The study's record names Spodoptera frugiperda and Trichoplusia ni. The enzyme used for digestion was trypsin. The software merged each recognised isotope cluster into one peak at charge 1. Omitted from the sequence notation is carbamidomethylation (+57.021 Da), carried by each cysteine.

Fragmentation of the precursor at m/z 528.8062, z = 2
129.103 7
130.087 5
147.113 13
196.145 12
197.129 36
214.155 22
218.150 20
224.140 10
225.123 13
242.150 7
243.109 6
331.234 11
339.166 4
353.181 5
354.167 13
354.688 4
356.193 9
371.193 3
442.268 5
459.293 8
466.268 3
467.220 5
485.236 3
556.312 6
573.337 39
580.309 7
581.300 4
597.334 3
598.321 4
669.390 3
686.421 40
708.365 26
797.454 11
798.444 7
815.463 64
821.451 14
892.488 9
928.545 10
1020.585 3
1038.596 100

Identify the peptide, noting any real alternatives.
* QLELNQLAK: 99%

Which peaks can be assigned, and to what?
147.113 -> y1, 218.150 -> y2, 331.234 -> y3, 459.293 -> y4, 573.337 -> y5, 686.421 -> y6, 815.463 -> y7, 928.545 -> y8, 242.150 -> b2, 371.193 -> b3, 598.321 -> b5, 129.103 -> y1-H2O, 130.087 -> y1-NH3, 442.268 -> y4-NH3, 556.312 -> y5-NH3, 669.390 -> y6-NH3, 797.454 -> y7-H2O, 798.444 -> y7-NH3, 224.140 -> b2-H2O, 225.123 -> b2-NH3, 353.181 -> b3-H2O, 354.167 -> b3-NH3, 466.268 -> b4-H2O, 580.309 -> b5-H2O, 581.300 -> b5-NH3, 708.365 -> b6-H2O, 821.451 -> b7-H2O, 892.488 -> b8-H2O, 214.155 -> a2, 243.109 -> internal NQ, 356.193 -> internal LNQ, 485.236 -> internal ELNQ

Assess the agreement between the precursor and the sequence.
+0.3 ppm, based on a calculated m/z of 528.8060.